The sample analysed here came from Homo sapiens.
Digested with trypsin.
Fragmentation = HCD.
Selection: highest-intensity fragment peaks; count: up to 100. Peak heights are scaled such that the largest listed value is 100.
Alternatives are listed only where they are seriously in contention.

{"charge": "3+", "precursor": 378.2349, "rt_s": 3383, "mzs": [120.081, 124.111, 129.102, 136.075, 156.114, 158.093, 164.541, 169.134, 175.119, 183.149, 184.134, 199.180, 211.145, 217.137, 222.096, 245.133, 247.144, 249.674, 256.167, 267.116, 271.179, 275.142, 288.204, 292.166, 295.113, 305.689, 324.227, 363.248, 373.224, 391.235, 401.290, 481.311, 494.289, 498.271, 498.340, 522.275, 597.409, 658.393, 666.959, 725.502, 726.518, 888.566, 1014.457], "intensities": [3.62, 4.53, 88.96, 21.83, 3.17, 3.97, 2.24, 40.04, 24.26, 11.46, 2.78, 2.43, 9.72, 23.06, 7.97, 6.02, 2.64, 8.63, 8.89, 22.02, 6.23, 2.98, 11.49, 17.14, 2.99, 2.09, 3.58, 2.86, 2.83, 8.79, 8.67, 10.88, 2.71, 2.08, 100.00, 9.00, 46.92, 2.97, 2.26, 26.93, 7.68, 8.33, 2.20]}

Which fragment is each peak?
{"imm(Y)": 136.08, "y1-NH3": 158.09, "y1": 175.12, "int. PL-CO": 183.15, "int. PL": 211.15, "a2": 217.14, "b2": 245.13, "y4²⁺": 249.67, "int. MY-CO": 267.12, "y2-NH3": 271.18, "y2": 288.20, "int. YK": 292.17, "int. MY": 295.11, "int. PLI": 324.23, "int. YKV": 391.24, "y3": 401.29, "y4-NH3": 481.31, "y4": 498.34, "int. MYKV": 522.28, "y5": 597.41, "y6": 725.50, "y7": 888.57}

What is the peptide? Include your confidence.
IMYKVPLIR
Conf.: 0.99

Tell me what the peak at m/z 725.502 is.
m/z 725.502: y6, the last 6 residues (KVPLIR), charge 1+.